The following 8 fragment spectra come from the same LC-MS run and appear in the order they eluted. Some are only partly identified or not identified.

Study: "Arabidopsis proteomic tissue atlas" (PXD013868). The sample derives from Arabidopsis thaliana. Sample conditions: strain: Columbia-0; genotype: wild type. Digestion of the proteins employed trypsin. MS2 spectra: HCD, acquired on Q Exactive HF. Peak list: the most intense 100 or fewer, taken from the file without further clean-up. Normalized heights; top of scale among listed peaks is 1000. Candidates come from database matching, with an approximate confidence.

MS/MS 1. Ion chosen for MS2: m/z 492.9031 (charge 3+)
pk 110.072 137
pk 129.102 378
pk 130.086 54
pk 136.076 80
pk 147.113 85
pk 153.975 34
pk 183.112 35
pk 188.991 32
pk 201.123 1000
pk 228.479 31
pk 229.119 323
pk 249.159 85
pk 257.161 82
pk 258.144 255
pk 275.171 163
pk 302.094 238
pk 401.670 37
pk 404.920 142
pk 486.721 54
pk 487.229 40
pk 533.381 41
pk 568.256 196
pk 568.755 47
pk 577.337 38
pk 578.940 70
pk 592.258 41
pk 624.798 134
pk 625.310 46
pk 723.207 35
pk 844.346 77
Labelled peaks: y1 (147.113), y2 (275.171), y5 (592.258), y7 (844.346), y8(2+) (486.721), y9(2+) (568.256), y10(2+) (624.798), b2 (229.119), y1-H2O (129.102), y1-NH3 (130.086), y2-H2O (257.161), y2-NH3 (258.144), a2 (201.123), prec-NH3(3+) (487.229), immonium H (110.072), immonium Y (136.076), y9(2+) iso1 (568.755)
Sequence: DLLYKDHN(+0.98)SDQK, very likely, 95%
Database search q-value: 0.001
Measured neutral mass: 1475.687 Da

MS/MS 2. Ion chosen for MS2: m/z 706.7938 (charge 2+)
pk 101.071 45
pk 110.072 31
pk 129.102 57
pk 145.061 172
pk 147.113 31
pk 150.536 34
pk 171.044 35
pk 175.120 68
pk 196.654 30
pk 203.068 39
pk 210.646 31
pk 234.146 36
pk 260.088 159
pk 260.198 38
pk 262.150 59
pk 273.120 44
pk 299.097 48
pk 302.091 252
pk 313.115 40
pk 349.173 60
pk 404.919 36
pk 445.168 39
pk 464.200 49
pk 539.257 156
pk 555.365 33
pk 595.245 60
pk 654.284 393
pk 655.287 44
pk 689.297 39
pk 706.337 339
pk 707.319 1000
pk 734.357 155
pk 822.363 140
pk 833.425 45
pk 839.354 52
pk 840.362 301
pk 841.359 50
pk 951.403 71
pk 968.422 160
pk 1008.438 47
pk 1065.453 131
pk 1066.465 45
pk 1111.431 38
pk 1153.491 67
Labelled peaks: y1 (147.113), y3 (349.173), y4 (464.200), y5 (595.245), y7 (822.363), y8 (951.403), y9 (1008.438), y10 (1065.453), b2 (145.061), b3 (260.088), y1-H2O (129.102), y10 iso1 (1066.465)
Sequence: SGDSGGENLMDSDK as its M+1 isotope, very likely, 90%
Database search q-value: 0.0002
Measured neutral mass: 1411.573 Da (M+1 peak)

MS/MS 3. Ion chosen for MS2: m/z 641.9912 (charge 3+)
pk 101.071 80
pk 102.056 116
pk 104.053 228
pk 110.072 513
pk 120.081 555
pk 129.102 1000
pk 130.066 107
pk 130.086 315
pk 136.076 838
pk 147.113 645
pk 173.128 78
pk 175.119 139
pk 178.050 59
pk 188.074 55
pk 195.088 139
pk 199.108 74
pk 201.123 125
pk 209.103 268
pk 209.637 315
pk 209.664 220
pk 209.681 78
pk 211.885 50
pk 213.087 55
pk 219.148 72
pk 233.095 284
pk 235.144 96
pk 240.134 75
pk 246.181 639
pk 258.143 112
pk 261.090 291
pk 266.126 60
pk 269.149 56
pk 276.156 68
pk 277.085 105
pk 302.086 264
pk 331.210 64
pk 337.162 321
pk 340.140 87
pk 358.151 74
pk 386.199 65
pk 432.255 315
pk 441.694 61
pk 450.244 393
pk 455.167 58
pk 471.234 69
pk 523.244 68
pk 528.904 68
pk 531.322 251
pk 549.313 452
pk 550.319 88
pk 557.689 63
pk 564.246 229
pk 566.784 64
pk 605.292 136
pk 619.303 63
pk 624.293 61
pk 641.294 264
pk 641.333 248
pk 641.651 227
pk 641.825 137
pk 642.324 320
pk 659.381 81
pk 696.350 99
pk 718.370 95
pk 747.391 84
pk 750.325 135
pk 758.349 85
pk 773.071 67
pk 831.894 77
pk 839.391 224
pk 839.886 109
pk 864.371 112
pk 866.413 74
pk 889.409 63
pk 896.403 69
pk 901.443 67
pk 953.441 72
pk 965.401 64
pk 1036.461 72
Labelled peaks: y1 (147.113), y2 (246.181), y6 (747.391), b2 (195.088), b3 (358.151), b4 (471.234), b7 (758.349), b15(2+) (839.391), y1-H2O (129.102), y1-NH3 (130.086), b3-H2O (340.140), b10-H2O(2+) (523.244), prec(3+) (641.651), immonium E (102.056), immonium H (110.072), immonium F (120.081), immonium Y (136.076), b15(2+) iso1 (839.886)
Sequence: HGYLATDASFLKEEDVK as its M+1 isotope, near certain, 99%
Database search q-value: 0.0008
Measured neutral mass: 1922.952 Da (M+1 peak)

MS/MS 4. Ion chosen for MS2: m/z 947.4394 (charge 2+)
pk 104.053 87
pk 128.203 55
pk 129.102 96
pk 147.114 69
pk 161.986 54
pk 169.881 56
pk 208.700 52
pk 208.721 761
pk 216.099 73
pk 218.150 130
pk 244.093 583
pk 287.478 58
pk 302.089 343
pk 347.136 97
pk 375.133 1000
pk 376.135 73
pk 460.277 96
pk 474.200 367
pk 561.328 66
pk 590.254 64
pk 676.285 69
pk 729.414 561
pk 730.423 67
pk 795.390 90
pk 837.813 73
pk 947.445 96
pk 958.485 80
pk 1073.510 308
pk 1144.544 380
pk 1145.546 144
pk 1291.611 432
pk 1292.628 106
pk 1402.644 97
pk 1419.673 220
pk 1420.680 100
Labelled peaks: y1 (147.114), y2 (218.150), y4 (460.277), y5 (561.328), y7 (729.414), y9 (958.485), y10 (1073.510), y11 (1144.544), y12 (1291.611), y13 (1419.673), b2 (244.093), b3 (375.133), b4 (474.200), y1-H2O (129.102), y13-NH3 (1402.644), a2 (216.099), a3 (347.136), immonium M (104.053), b3 iso1 (376.135), y7 iso1 (730.423), y11 iso1 (1145.546), y13 iso1 (1420.680)
Sequence: NEMVQFADNDPATLEAK as its M+1 isotope, near certain, 99%
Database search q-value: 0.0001
Measured neutral mass: 1892.864 Da (M+1 peak)

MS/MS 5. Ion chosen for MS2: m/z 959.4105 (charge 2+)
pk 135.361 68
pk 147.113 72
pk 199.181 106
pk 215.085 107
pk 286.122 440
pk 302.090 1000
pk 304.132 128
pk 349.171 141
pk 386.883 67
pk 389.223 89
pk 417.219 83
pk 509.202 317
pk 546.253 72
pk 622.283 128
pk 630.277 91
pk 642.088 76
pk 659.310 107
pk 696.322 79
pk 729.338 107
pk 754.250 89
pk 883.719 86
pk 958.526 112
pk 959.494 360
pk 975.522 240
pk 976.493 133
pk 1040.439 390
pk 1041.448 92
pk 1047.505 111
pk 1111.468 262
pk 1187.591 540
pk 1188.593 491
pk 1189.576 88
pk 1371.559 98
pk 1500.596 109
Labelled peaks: y1 (147.113), y3 (349.171), y4 (509.202), y5 (622.283), y9 (1040.439), y10 (1111.468), y12 (1371.559), y13 (1500.596), b3 (304.132), b4 (417.219), b5 (546.253), b2-H2O (215.085), b3-H2O (286.122), a4 (389.223), y9 iso1 (1041.448)
Sequence: MTAIEEMAGM(+15.99)DVLC(+57.02)SDK as its M+1 isotope, near certain, 99%
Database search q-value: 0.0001
Measured neutral mass: 1916.806 Da (M+1 peak)

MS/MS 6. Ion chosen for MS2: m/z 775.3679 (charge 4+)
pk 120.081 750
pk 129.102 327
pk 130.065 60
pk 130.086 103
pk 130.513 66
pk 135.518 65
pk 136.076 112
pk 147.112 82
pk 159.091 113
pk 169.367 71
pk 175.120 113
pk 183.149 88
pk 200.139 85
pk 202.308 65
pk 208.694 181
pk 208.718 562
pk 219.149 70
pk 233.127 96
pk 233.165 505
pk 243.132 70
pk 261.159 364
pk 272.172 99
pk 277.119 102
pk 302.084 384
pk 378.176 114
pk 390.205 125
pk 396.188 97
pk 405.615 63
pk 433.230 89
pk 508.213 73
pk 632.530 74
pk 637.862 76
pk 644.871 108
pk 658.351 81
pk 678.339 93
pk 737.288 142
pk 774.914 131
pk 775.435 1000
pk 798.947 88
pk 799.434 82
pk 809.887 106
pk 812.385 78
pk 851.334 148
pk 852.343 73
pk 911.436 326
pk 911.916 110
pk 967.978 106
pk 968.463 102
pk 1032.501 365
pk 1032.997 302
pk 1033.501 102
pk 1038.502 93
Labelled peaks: y1 (175.120), y4 (508.213), y7 (737.288), y8 (851.334), b2 (200.139), b6 (658.351), b14(2+) (798.947), immonium Y (136.076), immonium W (159.091), y8 iso1 (852.343)
Sequence: KALDVMKPTDVVWLPYENM(+15.99)NGGDMSDR as its M+1 isotope, likely, 80%; alternatively anything else, long shot, 20%
Measured neutral mass: 3097.442 Da (M+1 peak)

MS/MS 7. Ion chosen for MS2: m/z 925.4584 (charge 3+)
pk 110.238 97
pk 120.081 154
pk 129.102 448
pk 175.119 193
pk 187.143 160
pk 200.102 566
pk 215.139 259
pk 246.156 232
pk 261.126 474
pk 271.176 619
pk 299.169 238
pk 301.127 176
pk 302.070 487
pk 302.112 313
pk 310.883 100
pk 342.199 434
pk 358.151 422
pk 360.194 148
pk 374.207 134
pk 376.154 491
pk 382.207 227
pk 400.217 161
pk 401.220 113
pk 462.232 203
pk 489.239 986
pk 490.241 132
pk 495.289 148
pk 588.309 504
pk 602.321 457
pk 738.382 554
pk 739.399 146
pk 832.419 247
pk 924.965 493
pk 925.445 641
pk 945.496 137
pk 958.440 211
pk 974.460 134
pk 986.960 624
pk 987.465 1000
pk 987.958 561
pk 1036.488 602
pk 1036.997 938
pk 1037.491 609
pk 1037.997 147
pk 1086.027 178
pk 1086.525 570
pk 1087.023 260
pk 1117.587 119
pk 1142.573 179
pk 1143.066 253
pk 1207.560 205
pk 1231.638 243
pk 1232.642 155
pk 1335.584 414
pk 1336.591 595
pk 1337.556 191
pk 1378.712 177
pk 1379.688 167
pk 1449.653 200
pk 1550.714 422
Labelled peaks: y1 (175.119), y2 (246.156), y4 (462.232), y7 (832.419), y8 (945.496), y17(2+) (958.440), y18(2+) (986.960), y19(2+) (1036.488), y20(2+) (1086.027), y21(2+) (1142.573), b3 (342.199), b4 (489.239), b5 (602.321), y22-NH3(2+) (1207.560), internal GGW (301.127), internal GWN (358.151), internal M(+15.99)LV (360.194), internal DLM(+15.99) (376.154), b4 iso1 (490.241), y18(2+) iso1 (987.465), y18(2+) iso2 (987.958), y19(2+) iso1 (1036.997), y19(2+) iso2 (1037.491), y19(2+) iso3 (1037.997), y20(2+) iso1 (1086.525), y20(2+) iso2 (1087.023), y21(2+) iso1 (1143.066)
Sequence: IDLM(+15.99)LVVGGWNSSNTSHLQEISEAR as its M+2 isotope, very likely, 90%
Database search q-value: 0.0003
Measured neutral mass: 2773.353 Da (M+2 peak)

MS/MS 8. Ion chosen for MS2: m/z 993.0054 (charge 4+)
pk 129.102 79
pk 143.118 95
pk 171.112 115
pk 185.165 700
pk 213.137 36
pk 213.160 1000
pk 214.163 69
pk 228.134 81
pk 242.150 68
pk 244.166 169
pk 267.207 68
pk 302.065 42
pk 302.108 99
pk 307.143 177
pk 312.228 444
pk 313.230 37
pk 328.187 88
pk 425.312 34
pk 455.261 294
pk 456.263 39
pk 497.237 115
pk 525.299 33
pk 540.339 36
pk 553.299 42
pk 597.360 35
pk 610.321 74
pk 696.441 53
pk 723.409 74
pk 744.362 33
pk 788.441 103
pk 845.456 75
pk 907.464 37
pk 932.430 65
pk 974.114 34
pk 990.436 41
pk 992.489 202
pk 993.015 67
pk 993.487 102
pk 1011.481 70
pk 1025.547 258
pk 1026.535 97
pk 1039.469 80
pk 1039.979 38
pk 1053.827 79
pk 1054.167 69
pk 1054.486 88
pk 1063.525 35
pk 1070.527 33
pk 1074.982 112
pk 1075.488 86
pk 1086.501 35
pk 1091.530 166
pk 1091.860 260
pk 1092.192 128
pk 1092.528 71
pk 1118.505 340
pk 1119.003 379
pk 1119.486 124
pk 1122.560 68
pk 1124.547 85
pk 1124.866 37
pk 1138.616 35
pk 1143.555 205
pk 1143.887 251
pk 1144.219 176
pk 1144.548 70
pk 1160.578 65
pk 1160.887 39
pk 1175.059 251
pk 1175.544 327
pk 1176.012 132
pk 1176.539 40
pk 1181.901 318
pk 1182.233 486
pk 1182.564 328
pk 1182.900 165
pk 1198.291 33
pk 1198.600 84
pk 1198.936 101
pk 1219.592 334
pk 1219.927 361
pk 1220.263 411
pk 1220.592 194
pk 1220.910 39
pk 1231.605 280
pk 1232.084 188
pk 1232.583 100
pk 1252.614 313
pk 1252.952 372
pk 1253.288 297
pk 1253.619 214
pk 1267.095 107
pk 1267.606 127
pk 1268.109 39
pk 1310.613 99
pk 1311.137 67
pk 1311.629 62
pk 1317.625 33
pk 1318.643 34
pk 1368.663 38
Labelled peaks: y2 (244.166), y4 (455.261), y4(2+) (228.134), y6(2+) (328.187), y9 (1025.547), y10 (1138.616), y26(3+) (1053.827), y27(3+) (1091.530), y28(3+) (1124.547), y29(3+) (1143.555), y30(3+) (1181.901), y31(3+) (1219.592), y32(3+) (1252.614), b2 (213.160), b3 (312.228), b4 (425.312), b5 (540.339), b6 (597.360), y1-H2O (129.102), a2 (185.165), internal IQ (242.150), b2 iso1 (214.163), b3 iso1 (313.230), y4 iso1 (456.263), y26(3+) iso1 (1054.167), y27(3+) iso1 (1091.860), y27(3+) iso2 (1092.192), y27(3+) iso3 (1092.528), y29(3+) iso1 (1143.887), y29(3+) iso2 (1144.219), y29(3+) iso3 (1144.548), y30(3+) iso1 (1182.233), y30(3+) iso2 (1182.564), y30(3+) iso3 (1182.900), y31(3+) iso1 (1219.927), y31(3+) iso2 (1220.263), y31(3+) iso3 (1220.592), y32(3+) iso1 (1252.952), y32(3+) iso2 (1253.288), y32(3+) iso3 (1253.619)
Sequence: VLVLDGVIQLTERDEC(+57.02)AYQEM(+15.99)ITHLPLC(+57.02)SIPNPK as its M+1 isotope, very likely, 85%; alternatively anything else, long shot, 15%
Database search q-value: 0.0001
Measured neutral mass: 3967.992 Da (M+1 peak)